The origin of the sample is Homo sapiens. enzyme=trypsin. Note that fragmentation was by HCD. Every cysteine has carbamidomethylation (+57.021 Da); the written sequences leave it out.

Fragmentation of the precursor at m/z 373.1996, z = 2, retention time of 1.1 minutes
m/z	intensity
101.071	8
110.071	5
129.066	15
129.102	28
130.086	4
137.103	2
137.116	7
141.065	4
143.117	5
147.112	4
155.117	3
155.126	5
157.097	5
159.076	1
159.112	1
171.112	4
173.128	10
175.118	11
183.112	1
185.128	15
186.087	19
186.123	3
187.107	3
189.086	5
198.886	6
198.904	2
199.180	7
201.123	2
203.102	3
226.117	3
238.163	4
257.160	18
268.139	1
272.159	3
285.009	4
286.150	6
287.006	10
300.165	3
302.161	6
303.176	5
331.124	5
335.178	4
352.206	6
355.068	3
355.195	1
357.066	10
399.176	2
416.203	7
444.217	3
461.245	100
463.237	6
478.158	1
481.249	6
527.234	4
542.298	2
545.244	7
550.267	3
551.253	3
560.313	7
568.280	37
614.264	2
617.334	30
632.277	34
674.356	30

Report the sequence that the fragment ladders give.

Converting the precursor at m/z 373.1996 (2+) to neutral mass gives 744.385 Da.

From the C-terminus, the y series, with water plus one proton (19.018) as its origin:
y1 175.118: +156.100 = R
y2 303.176: +128.058 = Q
y4 461.245: +158.069 = a gap that could be A + S, or G + T
y5 560.313: +99.068 = V
y6 617.334: +57.021 = G
y7 674.356: +57.022 = G
Intact peptide (MH+) less the final y ion: 71.04 = A

b series, N-terminal end first, starting from the mass of a proton (1.007):
b 129.066: +128.059 = a gap that could be Q, or A + G
b 186.087: +57.021 = G

Together the steps give AGGV(158.069 Da)QR, with each open stretch written as its mass.

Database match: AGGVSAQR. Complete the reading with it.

158.069 Da is SA, whose residues add up to 158.069.
The whole peptide comes to 744.388 Da, against 744.385 measured.

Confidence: 0.99
Annotation:
461.245	y4+
617.334	y6+
674.356	y7+
129.102	GV-CO internal
186.087	b3+
129.066	b2+
175.118	y1+
101.071	a2+
560.313	y5+
286.150	y2-NH3+
303.176	y2+
157.097	GV internal
141.065	SA-H2O internal
187.107	VS internal
300.165	y6-H2O++
444.217	y4-NH3+
542.298	y5-H2O+
159.076	SA internal
159.112	VS-CO internal